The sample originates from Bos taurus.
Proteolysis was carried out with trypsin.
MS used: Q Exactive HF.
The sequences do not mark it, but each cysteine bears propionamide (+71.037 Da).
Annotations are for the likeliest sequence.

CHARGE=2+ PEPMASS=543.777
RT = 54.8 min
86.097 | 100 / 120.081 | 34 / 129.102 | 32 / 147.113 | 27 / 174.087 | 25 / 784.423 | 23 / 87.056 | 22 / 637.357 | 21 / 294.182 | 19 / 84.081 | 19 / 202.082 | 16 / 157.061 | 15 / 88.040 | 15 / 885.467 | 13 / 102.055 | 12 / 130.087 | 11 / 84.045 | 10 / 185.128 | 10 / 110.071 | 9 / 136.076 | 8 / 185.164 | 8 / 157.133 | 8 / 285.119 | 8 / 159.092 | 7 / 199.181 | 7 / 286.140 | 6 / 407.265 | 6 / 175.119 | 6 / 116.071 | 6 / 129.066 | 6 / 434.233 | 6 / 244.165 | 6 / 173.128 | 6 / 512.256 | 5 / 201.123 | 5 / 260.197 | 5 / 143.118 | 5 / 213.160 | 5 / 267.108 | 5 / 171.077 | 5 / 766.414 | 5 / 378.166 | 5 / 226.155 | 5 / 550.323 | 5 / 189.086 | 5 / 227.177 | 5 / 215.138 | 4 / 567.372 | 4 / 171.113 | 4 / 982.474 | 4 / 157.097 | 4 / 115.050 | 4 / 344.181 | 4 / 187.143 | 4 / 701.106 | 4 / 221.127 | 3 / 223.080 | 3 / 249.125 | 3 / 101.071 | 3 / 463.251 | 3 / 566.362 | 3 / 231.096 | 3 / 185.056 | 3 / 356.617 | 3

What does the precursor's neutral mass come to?
M = (m/z − 1.00728) × 2 = 1085.539 Da.

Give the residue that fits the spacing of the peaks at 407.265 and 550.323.
The observed gap, 143.058, agrees with the residue mass of glutamate (E) with methylation, 143.058.

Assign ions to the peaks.
147.113 = y1 +K; 294.182 = y2 +F; 407.265 = y3 +L; 550.323 = y4 +E[Methyl]; 637.357 = y5 +S; 784.423 = y6 +F; 885.467 = y7 +T; 202.082 = b2 +NS; 129.102 = y1-H2O; 130.087 = y1-NH3; 766.414 = y6-H2O; 434.233 = y7-H2O^2; 185.056 = b2-NH3; 285.119 = b3-H2O; 87.056 = a1; 174.087 = a2; 171.077 = internal-ST-H2O; 189.086 = internal-ST; 221.127 = internal-TF-CO; 231.096 = internal-SE[Methyl]; 249.125 = internal-TF; 344.181 = internal-SE[Methyl]L; 378.166 = internal-FSE[Methyl]; 84.081 = imm K-NH3; 86.097 = imm L/I; 120.081 = imm F

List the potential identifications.
NSTFSE[Methyl]LFK
Reliability: 90%
Alternative assignments: n/a

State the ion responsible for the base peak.
Identity of m/z 86.097: imm L/I - the immonium ion of leucine or isoleucine.

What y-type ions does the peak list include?
y1, y2, y3, y4, y5, y6 and y7.

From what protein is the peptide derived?
Transketolase (TKT, Q6B855), residues 344 to 352.

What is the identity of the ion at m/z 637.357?
m/z 637.357 is labelled y5, which refers to the last 5 residues (SELFK), charge 1+.